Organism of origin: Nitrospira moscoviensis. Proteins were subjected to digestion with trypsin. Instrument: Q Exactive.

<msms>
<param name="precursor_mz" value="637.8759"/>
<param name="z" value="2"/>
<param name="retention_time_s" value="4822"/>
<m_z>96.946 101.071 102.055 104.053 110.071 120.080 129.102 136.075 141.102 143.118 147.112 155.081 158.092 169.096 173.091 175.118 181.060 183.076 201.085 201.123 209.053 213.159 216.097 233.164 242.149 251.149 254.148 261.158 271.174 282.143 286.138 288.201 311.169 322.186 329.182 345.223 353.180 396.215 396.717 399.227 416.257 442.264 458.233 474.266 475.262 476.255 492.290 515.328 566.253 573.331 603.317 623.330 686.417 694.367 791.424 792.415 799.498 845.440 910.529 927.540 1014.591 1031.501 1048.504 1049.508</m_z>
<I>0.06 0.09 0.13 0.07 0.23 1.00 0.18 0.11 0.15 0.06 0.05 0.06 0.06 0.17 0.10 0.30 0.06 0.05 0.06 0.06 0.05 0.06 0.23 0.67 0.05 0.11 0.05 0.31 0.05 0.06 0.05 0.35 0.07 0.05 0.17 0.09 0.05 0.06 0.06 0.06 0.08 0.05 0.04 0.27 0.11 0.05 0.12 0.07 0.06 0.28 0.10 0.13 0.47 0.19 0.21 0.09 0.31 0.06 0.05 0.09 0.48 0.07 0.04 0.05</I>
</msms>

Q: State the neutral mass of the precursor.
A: 1273.737 Da [(m/z − 1.00728) × 2].

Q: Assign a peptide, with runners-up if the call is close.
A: FLSQLLVGEIR
Posterior probability: 0.99

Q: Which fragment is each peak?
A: y1 at 175.12; y2 at 288.20; y4 at 474.27; y5 at 573.33; y6 at 686.42; y7 at 799.50; y9 at 1014.59; b2 at 261.16; y1-17 at 158.09; y2-17 at 271.17; y8-17 at 910.53; b4-18 at 458.23; a2 at 233.16; internal LS at 201.12; internal LV at 213.16; internal SQ at 216.10; internal QL at 242.15; internal VGE at 286.14; internal LSQ-18 at 311.17; internal LSQ at 329.18; internal LSQL at 442.26; Q immonium at 101.07; E immonium at 102.06; F immonium at 120.08
Likely interfering peptide: EAVALHLEGEAPAMFGLR (3+, m/z 637.66): b2 at 201.09; y3 at 345.22; y4 at 492.29; y5 at 623.33; y6 at 694.37; y7 at 791.42